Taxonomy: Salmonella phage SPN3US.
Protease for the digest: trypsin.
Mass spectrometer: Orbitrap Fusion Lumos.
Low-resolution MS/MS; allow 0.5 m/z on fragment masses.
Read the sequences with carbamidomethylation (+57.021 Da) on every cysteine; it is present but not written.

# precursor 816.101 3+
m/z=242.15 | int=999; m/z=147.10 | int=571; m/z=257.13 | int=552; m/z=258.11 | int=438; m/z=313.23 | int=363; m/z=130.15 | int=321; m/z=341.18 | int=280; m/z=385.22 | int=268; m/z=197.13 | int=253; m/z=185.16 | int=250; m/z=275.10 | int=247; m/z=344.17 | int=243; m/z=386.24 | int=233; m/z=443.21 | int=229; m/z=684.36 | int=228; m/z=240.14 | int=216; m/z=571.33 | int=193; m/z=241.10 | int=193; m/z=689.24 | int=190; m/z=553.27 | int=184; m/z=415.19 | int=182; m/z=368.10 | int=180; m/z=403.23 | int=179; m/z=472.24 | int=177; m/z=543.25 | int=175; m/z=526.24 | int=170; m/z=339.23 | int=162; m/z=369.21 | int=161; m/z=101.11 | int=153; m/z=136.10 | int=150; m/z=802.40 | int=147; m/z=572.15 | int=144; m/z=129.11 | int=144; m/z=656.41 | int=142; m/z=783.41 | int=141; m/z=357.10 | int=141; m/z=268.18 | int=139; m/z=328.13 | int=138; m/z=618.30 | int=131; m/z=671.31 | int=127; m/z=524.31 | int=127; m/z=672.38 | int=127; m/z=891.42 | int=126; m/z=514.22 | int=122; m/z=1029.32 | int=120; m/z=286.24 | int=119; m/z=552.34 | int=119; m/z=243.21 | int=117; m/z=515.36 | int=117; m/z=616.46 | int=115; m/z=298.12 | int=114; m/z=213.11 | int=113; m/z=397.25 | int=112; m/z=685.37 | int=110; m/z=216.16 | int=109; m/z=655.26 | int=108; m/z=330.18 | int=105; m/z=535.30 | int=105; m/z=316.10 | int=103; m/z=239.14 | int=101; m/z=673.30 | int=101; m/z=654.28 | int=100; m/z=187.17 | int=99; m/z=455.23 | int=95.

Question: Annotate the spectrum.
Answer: a2 (101.11); b2 (129.11); Imm-Y (136.10); y1 (147.10); b3 (242.15); y2-H2O (257.13); y2 (275.10); a4 (313.23); b4 (341.18); y3-H2O (385.22); y3 (403.23); y4-NH3 (514.22); a6 (543.25); b6-H2O (553.27); b6 (571.33); b12²⁺ (616.46); y5 (618.30); a7 (656.41); y6-H2O (671.31); b7 (684.36); b7 13C (685.37); y6 (689.24); b8 (783.41)

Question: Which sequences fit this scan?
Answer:
  GALVDDIVYTIALTAIQASQQQQ [0.99]